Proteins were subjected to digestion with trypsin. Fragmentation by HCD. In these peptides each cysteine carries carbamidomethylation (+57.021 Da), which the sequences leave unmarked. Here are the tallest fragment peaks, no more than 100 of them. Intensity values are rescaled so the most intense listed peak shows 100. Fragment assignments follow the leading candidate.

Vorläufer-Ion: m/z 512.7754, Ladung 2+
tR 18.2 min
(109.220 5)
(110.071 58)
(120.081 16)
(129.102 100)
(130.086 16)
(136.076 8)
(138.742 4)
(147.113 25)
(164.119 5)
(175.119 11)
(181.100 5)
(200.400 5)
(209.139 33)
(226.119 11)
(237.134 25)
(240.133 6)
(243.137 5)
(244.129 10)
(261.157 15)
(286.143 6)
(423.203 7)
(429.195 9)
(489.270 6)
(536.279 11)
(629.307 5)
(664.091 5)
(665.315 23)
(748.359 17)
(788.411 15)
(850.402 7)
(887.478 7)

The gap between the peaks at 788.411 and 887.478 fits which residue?
Observed 99.067, residue mass 99.068, matched to valine (V).

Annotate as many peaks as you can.
147.113: y1, 261.157: y2, 489.270: y4, 788.411: y7, 887.478: y8, 237.134: b2, 423.203: b4, 536.279: b5, 665.315: b6, 129.102: y1-H2O, 130.086: y1-NH3, 244.129: y2-NH3, 209.139: a2, 429.195: internal-DALE, 110.071: H immonium

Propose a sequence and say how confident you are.
HVDALEVNK
Chance of being right: 0.99
Other possibilities: n/a

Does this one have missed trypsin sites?
Count: 0.